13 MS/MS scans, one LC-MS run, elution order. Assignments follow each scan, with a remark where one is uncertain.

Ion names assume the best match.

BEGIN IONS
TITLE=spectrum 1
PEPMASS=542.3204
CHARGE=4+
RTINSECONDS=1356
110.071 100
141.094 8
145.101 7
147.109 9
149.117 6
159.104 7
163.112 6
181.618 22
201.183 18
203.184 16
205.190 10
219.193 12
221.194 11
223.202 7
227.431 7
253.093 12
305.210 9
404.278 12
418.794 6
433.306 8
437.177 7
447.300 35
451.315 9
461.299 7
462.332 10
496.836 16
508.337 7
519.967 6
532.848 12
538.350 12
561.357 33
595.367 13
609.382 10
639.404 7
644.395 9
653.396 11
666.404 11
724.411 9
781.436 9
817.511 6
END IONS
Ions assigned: 451.315 is y1 +K(+304.21) | 538.350 is y2 +S | 609.382 is y3 +A | 724.411 is y4 +D | 404.278 is b1 +(+304.21)-V | 418.794 is b2^2 +K(+304.21) | 561.357 is b4^2 +VE(+57.02) | 653.396 is b6^2 +PS | 519.967 is b8^3 +HD | 433.306 is y1-H2O | 644.395 is b6-H2O^2 | 253.093 is internal-HD | 437.177 is internal-PSHD | 110.071 is H immonium | 305.210 is whole tag
Sequence: (+304.21)-VK(+304.21)VE(+57.02)PSHDASK(+304.21)
How sure: toss-up

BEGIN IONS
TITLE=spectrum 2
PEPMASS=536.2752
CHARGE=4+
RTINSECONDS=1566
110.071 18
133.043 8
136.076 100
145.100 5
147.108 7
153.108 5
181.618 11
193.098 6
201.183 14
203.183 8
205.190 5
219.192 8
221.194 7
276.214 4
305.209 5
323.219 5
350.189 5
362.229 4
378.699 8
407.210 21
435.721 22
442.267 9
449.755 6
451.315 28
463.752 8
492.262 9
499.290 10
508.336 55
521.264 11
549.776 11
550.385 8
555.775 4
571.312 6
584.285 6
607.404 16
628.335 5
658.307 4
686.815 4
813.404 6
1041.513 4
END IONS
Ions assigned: 451.315 is y1 +K(+304.21) | 550.385 is y2 +V | 442.267 is b1 +(+304.21)-H | 571.312 is b2 +E | 350.189 is b3^2 +Q | 407.210 is b4^2 +N | 463.752 is b5^2 +I | 549.776 is b6^2 +D(+57.02) | 658.307 is b8^2 +C(+57.02)G | 686.815 is b9^2 +G | 110.071 is H immonium | 133.043 is C(cam) immonium | 136.076 is Y immonium | 305.209 is whole tag
Sequence: (+304.21)-HEQNID(+57.02)C(+57.02)GGGYVK(+304.21)
How sure: long shot
Other contenders: (+304.21)-H(+57.02)EQNIDC(+57.02)GGGYVK(+304.21) (long shot); (+304.21)-HE(+57.02)QNIDC(+57.02)GGGYVK(+304.21) (long shot)

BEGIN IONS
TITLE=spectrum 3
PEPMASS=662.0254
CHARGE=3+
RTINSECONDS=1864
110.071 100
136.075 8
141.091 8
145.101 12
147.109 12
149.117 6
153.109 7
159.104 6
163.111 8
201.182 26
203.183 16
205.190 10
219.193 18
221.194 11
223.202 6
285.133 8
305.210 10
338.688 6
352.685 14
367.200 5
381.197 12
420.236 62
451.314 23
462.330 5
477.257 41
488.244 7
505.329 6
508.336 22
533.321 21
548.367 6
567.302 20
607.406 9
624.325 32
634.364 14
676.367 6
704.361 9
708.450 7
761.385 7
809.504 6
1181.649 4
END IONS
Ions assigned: none
Sequence: no reliable match

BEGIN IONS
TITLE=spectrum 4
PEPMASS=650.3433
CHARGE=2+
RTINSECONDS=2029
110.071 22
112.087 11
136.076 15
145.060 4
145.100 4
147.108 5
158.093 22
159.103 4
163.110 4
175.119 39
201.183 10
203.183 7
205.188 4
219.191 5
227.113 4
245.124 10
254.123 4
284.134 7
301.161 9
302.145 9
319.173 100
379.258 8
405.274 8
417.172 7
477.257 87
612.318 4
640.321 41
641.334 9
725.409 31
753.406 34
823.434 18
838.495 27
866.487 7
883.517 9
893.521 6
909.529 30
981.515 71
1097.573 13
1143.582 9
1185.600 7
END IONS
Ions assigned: 175.119 is y1 +R | 319.173 is y3 +GS | 823.434 is y7 | 477.257 is b1 +(+304.21)-D(+57.02) | 640.321 is b2 +Y | 753.406 is b3 +L | 866.487 is b4 +I | 981.515 is b5 +D | 158.093 is y1-NH3 | 245.124 is y2-NH3 | 301.161 is y3-H2O | 302.145 is y3-NH3 | 417.172 is y4-NH3 | 612.318 is a2 | 725.409 is a3 | 838.495 is a4 | 641.334 is prec-H2O^2 | 145.060 is internal-GS | 112.087 is R-NH3 immonium | 136.076 is Y immonium
Sequence: (+304.21)-D(+57.02)YLIDGSR
How sure: very likely
Stretches of unproven order: G6-S7

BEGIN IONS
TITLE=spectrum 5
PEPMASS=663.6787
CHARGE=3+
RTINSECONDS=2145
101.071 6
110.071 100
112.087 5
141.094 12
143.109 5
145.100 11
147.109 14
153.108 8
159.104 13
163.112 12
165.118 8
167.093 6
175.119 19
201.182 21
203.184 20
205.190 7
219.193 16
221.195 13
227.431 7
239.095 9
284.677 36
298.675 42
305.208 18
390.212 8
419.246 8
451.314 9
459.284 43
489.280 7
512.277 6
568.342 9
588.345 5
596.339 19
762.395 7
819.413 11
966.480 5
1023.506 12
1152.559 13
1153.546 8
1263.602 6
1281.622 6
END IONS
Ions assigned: 175.119 is y1 +R | 390.212 is y3 +TN | 489.280 is y4 +V | 588.345 is y5 +V | 762.395 is y6 +C(+71.04) | 819.413 is y7 +G | 966.480 is y8 +F | 1023.506 is y9 +G | 1152.559 is y10 +E | 459.284 is b2 +(+304.21)-PG | 596.339 is b3 +H | 298.675 is b3^2 | 419.246 is b5^2 +LQ | 512.277 is b7^2 +EG | 1263.602 is y11-NH3 | 568.342 is a3 | 101.071 is Q immonium | 110.071 is H immonium | 112.087 is R-NH3 immonium
Sequence: (+304.21)-PGHLQEGFGC(+71.04)VVTNR
How sure: very likely
Stretches of unproven order: P1-G2, L4-Q5, T13-N14

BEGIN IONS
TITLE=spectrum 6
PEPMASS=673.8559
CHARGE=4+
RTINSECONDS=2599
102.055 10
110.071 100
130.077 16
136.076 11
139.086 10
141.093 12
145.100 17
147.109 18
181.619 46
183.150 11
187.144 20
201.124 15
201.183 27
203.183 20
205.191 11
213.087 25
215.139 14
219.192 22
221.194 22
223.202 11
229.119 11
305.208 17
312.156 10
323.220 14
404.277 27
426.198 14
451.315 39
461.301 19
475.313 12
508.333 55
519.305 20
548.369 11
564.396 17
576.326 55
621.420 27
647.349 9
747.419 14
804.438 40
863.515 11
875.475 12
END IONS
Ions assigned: none
Sequence: not identified

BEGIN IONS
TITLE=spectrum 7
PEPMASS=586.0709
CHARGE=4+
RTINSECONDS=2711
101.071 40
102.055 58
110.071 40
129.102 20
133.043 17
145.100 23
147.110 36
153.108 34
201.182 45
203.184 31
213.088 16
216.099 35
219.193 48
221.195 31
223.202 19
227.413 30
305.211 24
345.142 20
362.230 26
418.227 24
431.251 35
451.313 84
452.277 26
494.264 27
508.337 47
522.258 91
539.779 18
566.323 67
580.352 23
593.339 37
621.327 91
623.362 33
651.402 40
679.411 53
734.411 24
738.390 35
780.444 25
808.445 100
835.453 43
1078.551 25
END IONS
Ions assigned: 451.313 is y1 +K(+304.21) | 580.352 is y2 +E | 651.402 is y3 +A | 780.444 is y4 +E | 362.230 is b1 +(+304.21)-G | 522.258 is b2 +C(+57.02) | 621.327 is b3 +V | 734.411 is b4 +L | 1078.551 is b7 +SQE | 566.323 is y7-H2O^2 | 494.264 is a2 | 593.339 is a3 | 101.071 is Q immonium | 102.055 is E immonium | 133.043 is C(cam) immonium | 305.211 is whole tag
Sequence: (+304.21)-GC(+57.02)VLSQELLQQEAEK(+304.21) selected as M+1
How sure: very likely
Stretches of unproven order: S5-E7, L8-Q11

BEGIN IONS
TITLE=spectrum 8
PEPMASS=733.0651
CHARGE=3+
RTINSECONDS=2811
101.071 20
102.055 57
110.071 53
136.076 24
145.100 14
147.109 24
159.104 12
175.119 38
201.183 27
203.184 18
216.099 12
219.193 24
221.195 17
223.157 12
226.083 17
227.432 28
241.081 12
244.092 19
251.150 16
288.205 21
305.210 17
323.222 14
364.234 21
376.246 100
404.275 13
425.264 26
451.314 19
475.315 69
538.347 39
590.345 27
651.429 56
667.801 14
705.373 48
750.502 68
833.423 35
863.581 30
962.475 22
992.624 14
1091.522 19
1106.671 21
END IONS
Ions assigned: 175.119 is y1 +R | 288.205 is y2 +L | 425.264 is y3 +H | 538.347 is y4 +L | 651.429 is y5 +I | 750.502 is y6 +V | 863.581 is y7 +L | 992.624 is y8 +E | 1106.671 is y9 +N | 376.246 is b1 +(+304.21)-A | 475.315 is b2 +V | 590.345 is b3 +N(+0.98) | 705.373 is b4 +D | 833.423 is b5 +Q | 962.475 is b6 +E | 1091.522 is b7 +E | 216.099 is internal-DQ-CO | 223.157 is internal-LH-CO | 244.092 is internal-DQ | 251.150 is internal-LH | 364.234 is internal-ILH | 101.071 is Q immonium | 102.055 is E immonium | 110.071 is H immonium
Sequence: (+304.21)-AVN(+0.98)DQEENELVILHLR
How sure: near certain
Stretches of unproven order: none

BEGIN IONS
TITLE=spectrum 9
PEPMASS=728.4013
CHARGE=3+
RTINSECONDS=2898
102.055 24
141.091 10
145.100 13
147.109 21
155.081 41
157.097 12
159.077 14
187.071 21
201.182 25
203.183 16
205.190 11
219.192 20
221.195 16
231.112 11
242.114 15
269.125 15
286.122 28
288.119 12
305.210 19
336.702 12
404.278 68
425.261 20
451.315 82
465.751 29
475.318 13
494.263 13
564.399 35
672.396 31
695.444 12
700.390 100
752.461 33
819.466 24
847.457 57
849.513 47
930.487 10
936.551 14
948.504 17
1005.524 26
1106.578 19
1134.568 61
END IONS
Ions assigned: 451.315 is y1 +K(+304.21) | 564.399 is y2 +I | 695.444 is y3 +M | 752.461 is y4 +G | 849.513 is y5 +P | 425.261 is y5^2 | 936.551 is y6 +S | 404.278 is b1 +(+304.21)-V | 475.318 is b2 +A | 700.390 is b5 +N(-17.03)GA | 847.457 is b6 +F | 948.504 is b7 +T | 1005.524 is b8 +G | 1134.568 is b9 +E | 930.487 is b7-H2O | 672.396 is a5 | 819.466 is a6 | 1106.578 is a9 | 155.081 is internal-PG | 159.077 is internal-TG | 187.071 is internal-GE | 242.114 is internal-SPG | 286.122 is internal-PGM | 288.119 is internal-TGE | 102.055 is E immonium | 305.210 is whole tag
Sequence: (+304.21)-VAN(-17.03)GAFTGEISPGMIK(+304.21)
How sure: likely

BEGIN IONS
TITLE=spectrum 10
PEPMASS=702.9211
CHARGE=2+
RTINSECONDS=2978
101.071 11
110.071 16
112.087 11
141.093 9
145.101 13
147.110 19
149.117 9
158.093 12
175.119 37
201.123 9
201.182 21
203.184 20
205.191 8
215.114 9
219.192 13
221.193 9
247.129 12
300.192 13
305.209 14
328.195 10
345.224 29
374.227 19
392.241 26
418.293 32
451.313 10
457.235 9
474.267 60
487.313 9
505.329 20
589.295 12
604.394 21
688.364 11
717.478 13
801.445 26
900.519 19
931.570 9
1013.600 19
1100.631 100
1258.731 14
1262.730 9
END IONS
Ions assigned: 175.119 is y1 +R | 345.224 is y3 +LG | 474.267 is y4 +E | 589.295 is y5 +D | 688.364 is y6 +V | 801.445 is y7 +L | 900.519 is y8 +V | 1013.600 is y9 +L | 392.241 is b1 +(+304.21)-S | 505.329 is b2 +L | 604.394 is b3 +V | 717.478 is b4 +L | 931.570 is b6 +VD | 158.093 is y1-NH3 | 215.114 is y2-NH3 | 328.195 is y3-NH3 | 457.235 is y4-NH3 | 487.313 is b2-H2O | 112.087 is R-NH3 immonium
Sequence: (+304.21)-SLVLVDELGR
How sure: near certain
Cleavage: one end was not made by the enzyme | Stretches of unproven order: L8-G9

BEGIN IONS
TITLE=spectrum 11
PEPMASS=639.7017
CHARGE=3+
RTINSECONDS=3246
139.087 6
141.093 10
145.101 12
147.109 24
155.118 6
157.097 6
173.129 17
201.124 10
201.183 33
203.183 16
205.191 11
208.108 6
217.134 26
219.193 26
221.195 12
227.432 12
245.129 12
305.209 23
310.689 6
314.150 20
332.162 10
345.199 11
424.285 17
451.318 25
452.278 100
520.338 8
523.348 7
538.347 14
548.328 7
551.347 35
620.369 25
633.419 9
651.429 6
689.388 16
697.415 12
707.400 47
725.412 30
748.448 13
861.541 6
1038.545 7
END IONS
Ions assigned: 451.318 is y1 +K(+304.21) | 538.347 is y2 +S | 651.429 is y3 +L | 748.448 is y4 +D(-18.01) | 861.541 is y5 +L | 548.328 is y7^2 +FS | 452.278 is b1 +(+304.21)-F | 551.347 is b2 +V | 725.412 is b4 +SS | 520.338 is y2-H2O | 633.419 is y3-H2O | 620.369 is b3-H2O | 707.400 is b4-H2O | 1038.545 is b7-H2O | 424.285 is a1 | 523.348 is a2 | 697.415 is a4 | 173.129 is internal-SL-CO | 201.124 is internal-SL | 217.134 is internal-PF-CO | 245.129 is internal-PF | 314.150 is internal-SPF-H2O | 332.162 is internal-SPF | 305.209 is whole tag
Sequence: (+304.21)-FVSSPFSLD(-18.01)LSK(+304.21)
How sure: toss-up
Other contenders: (+304.21)-FVS(-18.01)SPFSLDLSK(+304.21) (long shot)

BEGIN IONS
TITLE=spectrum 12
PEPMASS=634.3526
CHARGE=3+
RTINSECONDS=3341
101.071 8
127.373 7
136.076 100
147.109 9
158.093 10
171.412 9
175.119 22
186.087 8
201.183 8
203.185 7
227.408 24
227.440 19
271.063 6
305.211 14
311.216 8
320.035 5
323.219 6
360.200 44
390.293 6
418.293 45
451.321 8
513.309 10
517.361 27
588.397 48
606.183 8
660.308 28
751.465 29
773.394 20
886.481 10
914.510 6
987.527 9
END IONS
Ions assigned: 175.119 is y1 +R | 360.200 is y3 +GQ | 660.308 is y6 +NAN(+0.98) | 773.394 is y7 +I | 886.481 is y8 +L | 987.527 is y9 +T | 418.293 is b1 +(+304.21)-L | 517.361 is b2 +V | 588.397 is b3 +A | 751.465 is b4 +Y | 158.093 is y1-NH3 | 186.087 is internal-NA | 101.071 is Q immonium | 136.076 is Y immonium | 305.211 is whole tag
Sequence: (+304.21)-LVAYYTLINAN(+0.98)GQR
How sure: near certain
Stretches of unproven order: N9-N11, G12-Q13

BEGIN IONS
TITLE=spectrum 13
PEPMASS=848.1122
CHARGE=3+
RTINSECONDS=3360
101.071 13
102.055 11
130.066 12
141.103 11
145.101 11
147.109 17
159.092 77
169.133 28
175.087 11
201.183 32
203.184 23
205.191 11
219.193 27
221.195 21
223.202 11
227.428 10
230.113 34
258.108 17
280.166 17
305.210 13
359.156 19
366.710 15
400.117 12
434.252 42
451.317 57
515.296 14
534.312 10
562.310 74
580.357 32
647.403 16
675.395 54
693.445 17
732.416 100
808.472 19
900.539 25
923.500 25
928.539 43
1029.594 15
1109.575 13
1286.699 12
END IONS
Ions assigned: 451.317 is y1 +K(+304.21) | 580.357 is y2 +E | 693.445 is y3 +L | 808.472 is y4 +N(+0.98) | 923.500 is y5 +D | 1109.575 is y6 +W | 434.252 is b1 +(+304.21)-E | 562.310 is b2 +Q | 675.395 is b3 +L | 732.416 is b4 +G | 928.539 is b6 +PV | 1029.594 is b7 +T | 1286.699 is b9 +QE | 534.312 is a2 | 647.403 is a3 | 900.539 is a6 | 230.113 is internal-TQ | 258.108 is internal-QE | 359.156 is internal-TQE | 101.071 is Q immonium | 102.055 is E immonium | 159.092 is W immonium | 305.210 is whole tag
Sequence: (+304.21)-EQLGPVTQEFWDN(+0.98)LEK(+304.21)
How sure: near certain
Stretches of unproven order: P5-V6, Q8-E9

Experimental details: Taxonomy: Capra hircus. Sample conditions: strain: Anhui white goat; material: ovary; itraq mix: prepubertal and pubertal ovaries. Proteins were cut into peptides with trypsin. The data come from Q Exactive HF.